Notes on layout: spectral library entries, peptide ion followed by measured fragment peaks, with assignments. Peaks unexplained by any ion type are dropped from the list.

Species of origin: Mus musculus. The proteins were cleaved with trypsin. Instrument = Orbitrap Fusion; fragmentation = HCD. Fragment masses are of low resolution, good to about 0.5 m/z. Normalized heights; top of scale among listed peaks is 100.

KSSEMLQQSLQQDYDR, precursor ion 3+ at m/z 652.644
136.1;61 (imm(Y)),
175.1;97 (y1+),
216.1;36 (b2+),
453.3;38 (y3+),
501.3;31 (b9-H2O++),
568.4;44 (y4+),
696.4;85 (y5+),
804.5;46 (b7+),
824.4;100 (y6+),
825.4;50 (y6+ M+1),
937.5;32 (y7+),
1024.6;40 (y8+)
ID confidence: 0.99

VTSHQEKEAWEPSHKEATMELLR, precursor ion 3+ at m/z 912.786
175.1;13 (y1+),
425.3;11 (b4+),
553.3;13 (b5+),
614.7;25 (y10++),
663.4;9 (b11++),
682.4;11 (b6+),
697.7;8 (y12-H2O++),
706.6;100 (y12++),
762.3;14 (y6+ or y13-H2O++),
770.8;8 (y13++),
817.1;37 (y20+++ or b21+++),
824.1;15 (b14++),
846.5;56 (y21+++),
888.2;27 (b15++),
907.2;100 (precursor-H2O+++),
962.5;34 (y8+),
963.7;25 (y8+ M+1),
1028.3;26 (y17++),
1090.6;28 (y9+),
1091.6;15 (y9+ M+1),
1092.8;35 (y18++),
1156.9;27 (y19++),
1168.7;9 (b20++),
1196.6;11 (b10+),
1268.9;11 (y21++),
1281.9;8 (b22++),
1325.7;32 (b11+),
1326.7;17 (b11+ M+1),
1411.8;12 (y12+)
ID confidence: 0.99